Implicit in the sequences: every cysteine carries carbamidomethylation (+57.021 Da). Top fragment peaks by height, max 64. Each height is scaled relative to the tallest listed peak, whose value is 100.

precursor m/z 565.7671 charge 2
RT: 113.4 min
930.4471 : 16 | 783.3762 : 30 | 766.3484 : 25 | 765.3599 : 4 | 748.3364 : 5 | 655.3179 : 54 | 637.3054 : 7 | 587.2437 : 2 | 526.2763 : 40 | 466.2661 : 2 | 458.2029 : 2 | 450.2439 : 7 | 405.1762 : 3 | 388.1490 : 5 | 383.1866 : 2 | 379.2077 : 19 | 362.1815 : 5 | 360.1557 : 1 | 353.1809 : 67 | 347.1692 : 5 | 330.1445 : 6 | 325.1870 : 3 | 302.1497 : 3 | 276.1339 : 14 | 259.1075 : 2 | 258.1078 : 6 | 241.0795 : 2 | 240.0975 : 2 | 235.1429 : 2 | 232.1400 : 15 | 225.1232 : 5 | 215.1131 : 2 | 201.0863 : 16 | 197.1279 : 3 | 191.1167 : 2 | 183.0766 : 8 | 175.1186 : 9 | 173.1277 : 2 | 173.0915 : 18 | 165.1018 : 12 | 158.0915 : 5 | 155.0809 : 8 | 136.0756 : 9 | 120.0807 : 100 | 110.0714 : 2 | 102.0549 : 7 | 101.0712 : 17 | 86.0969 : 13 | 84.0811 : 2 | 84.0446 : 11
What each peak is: 84.0446 (imm. E-H2O); 101.0712 (imm. Q); 102.0549 (a1); 120.0807 (imm. F); 158.0915 (y1-NH3); 173.0915 (a2); 175.1186 (y1); 183.0766 (b2-H2O); 201.0863 (b2); 215.1131 (y2-NH3); 232.1400 (y2); 240.0975 (int(QE-H2O)); 258.1078 (int(QE)); 276.1339 (int(FQ)); 330.1445 (b3-H2O); 347.1692 (int(AFQ)); 362.1815 (y3-NH3); 379.2077 (y3); 383.1866 (y6-H2O(2+)); 405.1762 (int(FQE)); 458.2029 (b4-H2O); 526.2763 (y4); 587.2437 (b5-H2O); 637.3054 (y5-H2O); 655.3179 (y5); 765.3599 (y6-H2O); 766.3484 (y6-NH3); 783.3762 (y6); 930.4471 (y7)
Sequences that fit:
- EAFQEFFGR (confident, 99%)
PTMs: none | Formula: C53H71N13O15 | Error: +0.3 ppm

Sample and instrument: Protease used: trypsin. Spectra from Q Exactive Plus.